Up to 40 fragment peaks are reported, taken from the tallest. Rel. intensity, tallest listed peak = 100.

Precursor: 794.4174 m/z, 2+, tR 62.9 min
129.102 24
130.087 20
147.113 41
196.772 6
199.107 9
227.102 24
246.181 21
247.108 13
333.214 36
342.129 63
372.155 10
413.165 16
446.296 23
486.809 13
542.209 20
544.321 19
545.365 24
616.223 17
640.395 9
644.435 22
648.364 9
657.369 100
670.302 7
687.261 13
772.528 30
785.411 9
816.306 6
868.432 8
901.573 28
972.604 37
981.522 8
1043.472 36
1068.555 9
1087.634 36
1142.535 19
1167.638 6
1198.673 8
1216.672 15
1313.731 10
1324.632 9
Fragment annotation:
* 147.113 = y1 +K
* 246.181 = y2 +V
* 333.214 = y3 +S
* 446.296 = y4 +L
* 545.365 = y5 +V
* 644.435 = y6 +V
* 772.528 = y7 +K
* 901.573 = y8 +E
* 972.604 = y9 +A
* 486.809 = y9^2
* 1087.634 = y10 +D
* 544.321 = y10^2
* 1216.672 = y11 +E
* 1313.731 = y12 +P
* 657.369 = y12^2
* 372.155 = b3 +[Gln->pyro-Glu]-QYP
* 616.223 = b5 +ED
* 687.261 = b6 +A
* 816.306 = b7 +E
* 1043.472 = b9 +KV
* 1142.535 = b10 +V
* 129.102 = y1-H2O
* 130.087 = y1-NH3
* 1198.673 = y11-H2O
* 648.364 = y12-H2O^2
* 1324.632 = b12-H2O
* 247.108 = a2
* 785.411 = prec-H2O^2
* 199.107 = internal PE-CO
* 227.102 = internal PE
* 342.129 = internal PED
* 413.165 = internal PEDA
* 542.209 = internal PEDAE
* 670.302 = internal PEDAEK
Proposed peptide: [Gln->pyro-Glu]-QYPEDAEKVVLSVK
Posterior probability: 99%
Alternatives: nothing close
Monoisotopic mass: 1586.8192 Da | Mass error: +0.7 ppm | Explained intensity: 94% | Bond coverage: 12 of 13 | Residues whose order the peaks leave open: Q1-Y2

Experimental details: Sample: Sordaria macrospora. Experimental condition: strain: R19027 (wild type); genotype: wild type; genome: PRJNA391581; material: mycelium; time: 7 days; medium: BMM liquid medium; method: trypsin digestion, pH 8. Peptides were generated by digestion with trypsin.